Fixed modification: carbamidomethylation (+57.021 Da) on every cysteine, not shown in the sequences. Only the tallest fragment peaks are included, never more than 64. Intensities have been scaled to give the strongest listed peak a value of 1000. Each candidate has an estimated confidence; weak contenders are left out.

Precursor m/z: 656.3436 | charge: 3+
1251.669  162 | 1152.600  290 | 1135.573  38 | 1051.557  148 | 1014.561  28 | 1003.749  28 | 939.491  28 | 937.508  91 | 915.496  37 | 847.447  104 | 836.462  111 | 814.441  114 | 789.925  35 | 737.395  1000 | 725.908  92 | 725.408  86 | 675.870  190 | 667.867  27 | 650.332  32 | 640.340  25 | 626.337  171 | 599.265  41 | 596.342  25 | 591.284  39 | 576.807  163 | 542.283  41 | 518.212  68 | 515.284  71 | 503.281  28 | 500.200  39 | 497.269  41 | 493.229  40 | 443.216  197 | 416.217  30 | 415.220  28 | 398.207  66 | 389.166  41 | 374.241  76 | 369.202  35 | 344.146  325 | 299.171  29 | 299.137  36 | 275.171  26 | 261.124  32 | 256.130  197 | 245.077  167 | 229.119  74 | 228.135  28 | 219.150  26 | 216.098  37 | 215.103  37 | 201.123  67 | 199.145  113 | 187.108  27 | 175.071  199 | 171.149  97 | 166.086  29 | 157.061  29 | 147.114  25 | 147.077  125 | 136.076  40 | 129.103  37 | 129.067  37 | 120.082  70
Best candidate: SSVDEVVVTNTVPHEVQK (prob. 99%)
Modifications: none | Formula: C84H139N23O31 | Calculated mass: 1966.0007 Da | Error: +4.2 ppm | Organism: Homo sapiens | Measured neutral mass: 1966.009 Da | Residues whose order the peaks leave open: none
Matched peaks:
737.395 → y6
344.146 → internal VDE
1152.600 → y10
175.071 → b2
256.130 → b3-18
443.216 → internal VDEV
675.870 → y12^2+
626.337 → y11^2+
245.077 → internal DE
576.807 → y10^2+
1251.669 → y11
1051.557 → y9
147.077 → a2
199.145 → internal VV
836.462 → y7
847.447 → y15^2+
171.149 → internal VV-28
725.908 → y13^2+ isotope
937.508 → y8
725.408 → y13^2+
374.241 → y3
229.119 → internal EV
518.212 → b5
201.123 → internal VT
599.265 → b6-18
389.166 → b4
500.200 → b5-18
1135.573 → y10-17
215.103 → internal VD
216.098 → internal TN
129.103 → y1-18
789.925 → y14^2+
369.202 → y6^2+
650.332 → p-18^3+
416.217 → internal VTNT
157.061 → b2-18
228.135 → internal VQ
503.281 → y4
187.108 → internal SV
275.171 → y2
640.340 → y5
147.114 → y1

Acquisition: The sample was obtained from Homo sapiens. MS/MS fragmentation: HCD.